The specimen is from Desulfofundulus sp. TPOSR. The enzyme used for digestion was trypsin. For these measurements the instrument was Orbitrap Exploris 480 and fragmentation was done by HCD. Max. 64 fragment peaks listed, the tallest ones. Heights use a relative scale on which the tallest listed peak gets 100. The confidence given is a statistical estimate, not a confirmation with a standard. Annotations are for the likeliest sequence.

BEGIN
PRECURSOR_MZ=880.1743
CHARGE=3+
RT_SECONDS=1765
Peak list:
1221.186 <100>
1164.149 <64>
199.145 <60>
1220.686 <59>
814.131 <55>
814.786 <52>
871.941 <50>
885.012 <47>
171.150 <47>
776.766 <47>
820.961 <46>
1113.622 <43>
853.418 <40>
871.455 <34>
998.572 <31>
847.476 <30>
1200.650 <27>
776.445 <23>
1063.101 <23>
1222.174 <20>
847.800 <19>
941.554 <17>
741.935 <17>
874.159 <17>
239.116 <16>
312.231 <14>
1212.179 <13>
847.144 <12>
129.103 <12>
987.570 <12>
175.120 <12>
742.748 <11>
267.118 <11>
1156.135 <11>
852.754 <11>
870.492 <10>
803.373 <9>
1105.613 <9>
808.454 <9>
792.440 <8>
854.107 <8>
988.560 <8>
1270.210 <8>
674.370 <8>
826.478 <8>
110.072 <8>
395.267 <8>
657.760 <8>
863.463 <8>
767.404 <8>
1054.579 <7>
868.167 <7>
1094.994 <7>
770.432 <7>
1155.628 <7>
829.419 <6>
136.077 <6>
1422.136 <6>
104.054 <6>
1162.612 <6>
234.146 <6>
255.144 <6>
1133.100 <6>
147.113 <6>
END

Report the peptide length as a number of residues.
Residues: 24.

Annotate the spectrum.
y1 +R (175.120), y9 (987.570), y13++ (741.935), y14++ +T (792.440), y15++ +G (820.961), y16++ +K (885.012), y17++ +I (941.554), y18++ +N (998.572), y19++ +E (1063.101), y20++ +T (1113.622), y21++ +T (1164.149), y22++ +L (1220.686), y22+++ (814.131), y23++ +V (1270.210), b2 +VV (199.145), b3 +L (312.231), b8 (870.492), b15++ (826.478), y2-NH3 (255.144), y21-NH3++ (1155.628), y22-NH3++ (1212.179), b4-H2O (395.267), a2 (171.150), precursor-H2O+++ (874.159), Imm-Y (136.077), y21-NH3++ isotope (1156.135), y22++ isotope (1221.186)

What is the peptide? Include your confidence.
VVLTTENIKGTPERLPITYAGLPR 0.99